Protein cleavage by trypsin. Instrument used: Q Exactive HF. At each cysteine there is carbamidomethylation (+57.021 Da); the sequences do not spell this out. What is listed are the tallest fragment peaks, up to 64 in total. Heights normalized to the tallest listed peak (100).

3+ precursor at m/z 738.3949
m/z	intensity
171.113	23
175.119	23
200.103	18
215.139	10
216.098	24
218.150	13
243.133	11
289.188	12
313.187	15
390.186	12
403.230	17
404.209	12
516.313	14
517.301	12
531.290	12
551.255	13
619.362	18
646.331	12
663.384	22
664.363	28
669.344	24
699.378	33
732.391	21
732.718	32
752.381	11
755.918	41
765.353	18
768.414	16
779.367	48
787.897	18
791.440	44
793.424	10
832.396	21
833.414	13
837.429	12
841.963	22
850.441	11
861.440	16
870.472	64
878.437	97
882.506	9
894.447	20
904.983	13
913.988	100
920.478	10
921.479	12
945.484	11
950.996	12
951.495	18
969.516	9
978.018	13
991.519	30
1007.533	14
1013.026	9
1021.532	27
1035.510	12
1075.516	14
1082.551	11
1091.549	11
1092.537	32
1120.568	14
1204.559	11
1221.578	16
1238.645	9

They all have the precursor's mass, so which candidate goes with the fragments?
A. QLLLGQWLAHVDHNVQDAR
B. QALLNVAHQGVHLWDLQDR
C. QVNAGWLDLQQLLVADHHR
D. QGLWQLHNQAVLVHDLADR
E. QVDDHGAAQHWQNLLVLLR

Answer: B
Matches among the b and y ions: 1 for A, 14 for B, 2 for C, 1 for D and 1 for E.

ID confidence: 0.90
Not ruled out: GISQSGTALCPWALTRPGLAR at M+1 (0.05)
Ion assignments for the first candidate: 175.12: y1, 200.10: b2, 313.19: b3, 531.29: y4, 732.39: prec-H2O+++, 732.72: prec-NH3+++, 752.38: y12++, 779.37: y13-NH3++, 787.90: y13++, 832.40: y6, 833.41: b15-NH3++, 837.43: y14++, 894.45: y15++, 945.48: y7, 951.00: y16++, 951.50: y16++ iso1, 1007.53: y17++, 1082.55: y8, 1221.58: y10-NH3, 1238.65: y10
Apparently also in the isolation window: LGEHNIDVLEGNEQFINAAK, charge 3, m/z 737.71; its peaks: 171.11: b2, 218.15: y2, 289.19: y3, 403.23: y4, 516.31: y5, 551.26: b5, 663.38: y6, 791.44: y7, 878.44: b8, 991.52: b9, 1091.55: y10, 1120.57: b10